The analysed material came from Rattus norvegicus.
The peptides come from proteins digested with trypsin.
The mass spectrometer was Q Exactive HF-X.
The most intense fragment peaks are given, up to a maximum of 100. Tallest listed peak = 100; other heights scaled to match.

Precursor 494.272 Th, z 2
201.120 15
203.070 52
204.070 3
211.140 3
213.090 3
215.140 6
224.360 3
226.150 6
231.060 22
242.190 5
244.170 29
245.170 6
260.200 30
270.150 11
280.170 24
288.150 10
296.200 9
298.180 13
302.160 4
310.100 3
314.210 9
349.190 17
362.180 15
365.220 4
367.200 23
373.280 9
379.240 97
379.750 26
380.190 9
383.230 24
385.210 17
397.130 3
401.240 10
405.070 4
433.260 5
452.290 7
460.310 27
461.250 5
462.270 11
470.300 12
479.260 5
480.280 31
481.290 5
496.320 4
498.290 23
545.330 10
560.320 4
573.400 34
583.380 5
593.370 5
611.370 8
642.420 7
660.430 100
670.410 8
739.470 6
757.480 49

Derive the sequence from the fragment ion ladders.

Given a precursor m/z of 494.272 and a charge of 2+, the neutral mass equals 986.529 Da.

y series, read from the C-terminus, starting from water plus a proton (19.018):
y2 260.200: +241.182 = a gap consistent with K + L/I
y3 373.280: +113.080 = L/I
y4 460.310: +87.030 = S
y5 573.400: +113.090 = L/I
y6 660.430: +87.030 = S
y7 757.480: +97.050 = P
Delta (MH+ - last y): 230.06 = a mass that would fit D + D

Partial sequence: [230.06 Da]PSLSL[241.182 Da]. I and L are not distinguished.

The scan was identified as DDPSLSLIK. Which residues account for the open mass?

- DD: calculated 230.054, observed 230.06
- IK: calculated 241.179, observed 241.182
Its calculated mass is 986.528 Da, and the precursor gives 986.529.

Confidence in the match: very strong
Annotated peaks: 660.430: y6, 379.240: y7++, 203.070: a2, 757.480: y7, 573.400: y5, 260.200: y2, 460.310: y4, 498.290: internal PSLSL, 231.060: b2, 385.210: internal PSLS, 401.240: internal SLSL, 373.280: y3, 642.420: y6-H2O, 739.470: y7-H2O, 310.100: b3-H2O, 397.130: b4-H2O